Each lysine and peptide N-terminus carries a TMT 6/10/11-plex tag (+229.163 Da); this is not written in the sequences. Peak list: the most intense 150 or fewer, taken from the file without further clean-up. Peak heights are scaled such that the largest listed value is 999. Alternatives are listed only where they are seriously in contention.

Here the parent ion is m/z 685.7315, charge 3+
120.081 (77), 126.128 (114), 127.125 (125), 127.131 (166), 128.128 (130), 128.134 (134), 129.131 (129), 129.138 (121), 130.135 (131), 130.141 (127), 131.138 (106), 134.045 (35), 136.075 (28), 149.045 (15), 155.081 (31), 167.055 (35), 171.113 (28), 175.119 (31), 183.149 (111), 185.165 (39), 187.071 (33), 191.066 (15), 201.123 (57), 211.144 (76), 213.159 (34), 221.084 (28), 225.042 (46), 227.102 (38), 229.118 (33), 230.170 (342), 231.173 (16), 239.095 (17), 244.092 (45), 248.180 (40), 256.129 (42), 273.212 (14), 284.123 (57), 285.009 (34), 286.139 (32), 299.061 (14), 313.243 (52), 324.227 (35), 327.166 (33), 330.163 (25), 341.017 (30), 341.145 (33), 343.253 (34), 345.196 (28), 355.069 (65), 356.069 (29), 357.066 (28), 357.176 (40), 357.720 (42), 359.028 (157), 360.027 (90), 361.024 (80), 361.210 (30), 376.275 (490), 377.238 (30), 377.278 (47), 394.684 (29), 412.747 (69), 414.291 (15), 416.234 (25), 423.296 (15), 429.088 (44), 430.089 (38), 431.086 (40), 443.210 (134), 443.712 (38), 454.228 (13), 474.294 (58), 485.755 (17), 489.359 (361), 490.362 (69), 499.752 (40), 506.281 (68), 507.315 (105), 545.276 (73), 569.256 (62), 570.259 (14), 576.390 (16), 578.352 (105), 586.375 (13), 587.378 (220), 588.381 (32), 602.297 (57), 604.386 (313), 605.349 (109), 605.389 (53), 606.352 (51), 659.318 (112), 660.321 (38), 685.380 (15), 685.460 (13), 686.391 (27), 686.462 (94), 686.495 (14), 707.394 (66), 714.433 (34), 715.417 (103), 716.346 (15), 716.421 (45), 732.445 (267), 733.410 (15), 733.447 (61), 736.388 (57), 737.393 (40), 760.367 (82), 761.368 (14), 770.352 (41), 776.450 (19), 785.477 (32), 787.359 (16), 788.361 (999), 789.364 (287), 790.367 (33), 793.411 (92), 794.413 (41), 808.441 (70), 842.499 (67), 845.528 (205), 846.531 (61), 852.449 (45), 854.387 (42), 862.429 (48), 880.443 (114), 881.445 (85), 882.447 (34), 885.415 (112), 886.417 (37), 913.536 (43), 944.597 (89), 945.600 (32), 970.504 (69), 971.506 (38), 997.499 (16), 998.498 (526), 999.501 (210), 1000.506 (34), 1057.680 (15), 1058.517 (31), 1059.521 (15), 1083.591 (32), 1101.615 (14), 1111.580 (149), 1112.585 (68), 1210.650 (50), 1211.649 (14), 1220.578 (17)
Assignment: DAEGGEPIIVLQDLK - secure
Formula: C86[13C]8H157N19[15N]2O29
Explained intensity: 67%
Bonds covered: 14 of 14
Protein: GH22833p (Dmel\CG5644, Q9VSS3)
Precursor neutral mass: 2054.173 Da
Assignments: 376.275 [y1 +K], 489.359 [y2 +L], 604.386 [y3 +D], 732.445 [y4 +Q], 845.528 [y5 +L], 944.597 [y6 +V], 1057.680 [y7 +I], 345.196 [b1 +D], 416.234 [b2 +A], 545.276 [b3 +E], 602.297 [b4 +G], 659.318 [b5 +G], 788.361 [b6 +E], 885.415 [b7 +P], 998.498 [b8 +I], 1111.580 [b9 +I], 1210.650 [b10 +V], 586.375 [y3-18], 714.433 [y4-18], 715.417 [y4-17], 357.720 [y4-18(2+)], 770.352 [b6-18], 760.367 [a6], 970.504 [a8], 1083.591 [a9], 183.149 [internal PI-28], 185.165 [internal IV-28], 187.071 [internal EG], 201.123 [internal DL-28], 211.144 [internal PI], 213.159 [internal IV], 227.102 [internal EP], 229.118 [internal DL], 244.092 [internal QD], 284.123 [internal GEP], 324.227 [internal PII], 341.145 [internal GGEP], 357.176 [internal LQD], 423.296 [internal PIIV], 230.170 [cleaved tag], 126.128 [tag reporter], 127.125 [tag reporter], 127.131 [tag reporter], 128.128 [tag reporter], 128.134 [tag reporter], 129.131 [tag reporter], 129.138 [tag reporter], 130.135 [tag reporter], 130.141 [tag reporter], 131.138 [tag reporter], 231.173 [cleaved tag iso1], 377.278 [y1 iso1], 490.362 [y2 iso1], 605.389 [y3 iso1], 660.321 [b5 iso1], 716.421 [y4-17 iso1], 733.447 [y4 iso1], 761.368 [a6 iso1], 789.364 [b6 iso1], 790.367 [b6 iso2], 846.531 [y5 iso1], 886.417 [b7 iso1], 945.600 [y6 iso1], 971.506 [a8 iso1], 999.501 [b8 iso1], 1000.506 [b8 iso2], 1112.585 [b9 iso1], 1211.649 [b10 iso1]

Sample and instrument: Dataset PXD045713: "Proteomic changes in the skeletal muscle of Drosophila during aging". The material is from Drosophila melanogaster. Proteins were digested with trypsin. The instrument was Orbitrap Fusion, and the fragmentation method was HCD.